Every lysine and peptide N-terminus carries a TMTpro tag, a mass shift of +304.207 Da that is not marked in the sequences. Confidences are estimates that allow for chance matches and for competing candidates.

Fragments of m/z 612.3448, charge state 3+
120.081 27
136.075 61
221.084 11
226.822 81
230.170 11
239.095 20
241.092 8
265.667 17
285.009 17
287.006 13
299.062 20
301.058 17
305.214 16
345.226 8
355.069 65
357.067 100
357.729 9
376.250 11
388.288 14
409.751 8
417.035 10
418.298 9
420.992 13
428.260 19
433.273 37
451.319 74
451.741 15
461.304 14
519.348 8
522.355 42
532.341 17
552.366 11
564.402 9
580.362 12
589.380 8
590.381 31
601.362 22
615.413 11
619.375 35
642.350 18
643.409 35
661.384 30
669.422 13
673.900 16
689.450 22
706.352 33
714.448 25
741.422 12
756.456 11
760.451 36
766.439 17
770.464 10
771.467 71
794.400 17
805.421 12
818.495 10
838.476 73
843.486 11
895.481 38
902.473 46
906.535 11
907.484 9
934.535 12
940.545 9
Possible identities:
  GVASFEPSSFAK (prob. 0.99)
Share of listed intensity explained: 23% | Backbone bonds with an ion: 10 of 11 | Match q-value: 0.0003 | Protein: Uncharacterized protein (Bd1240, Q6MNK8) | Taxon: Bdellovibrio bacteriovorus | Observed mass: 1834.013 Da | Residues the ladder does not order: G1-V2
Ions assigned: {"120.081": "imm(F)", "305.214": "cleaved tag", "451.319": "y_1", "461.304": "b_2", "522.355": "y_2", "532.341": "b_3", "601.362": "b_4-H2O", "619.375": "b_4", "669.422": "y_3", "756.456": "y_4", "766.439": "b_5", "843.486": "y_5", "895.481": "b_6", "940.545": "y_6"}

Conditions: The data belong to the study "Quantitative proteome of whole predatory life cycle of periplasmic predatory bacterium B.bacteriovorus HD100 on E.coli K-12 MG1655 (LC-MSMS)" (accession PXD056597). Sample source (organism): Bdellovibrio bacteriovorus HD100. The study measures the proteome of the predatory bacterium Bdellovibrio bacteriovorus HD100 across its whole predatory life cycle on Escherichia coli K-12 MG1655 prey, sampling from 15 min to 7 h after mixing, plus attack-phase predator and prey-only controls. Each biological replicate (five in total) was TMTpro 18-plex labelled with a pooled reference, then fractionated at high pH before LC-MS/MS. Sample conditions: strain: HD100 and K-12 MG1655; material: cell pellet; genotype: wild type; medium: Ca/HEPES buffer. Proteins were subjected to digestion with trypsin. Tandem mass spectra were obtained on Orbitrap Fusion Lumos.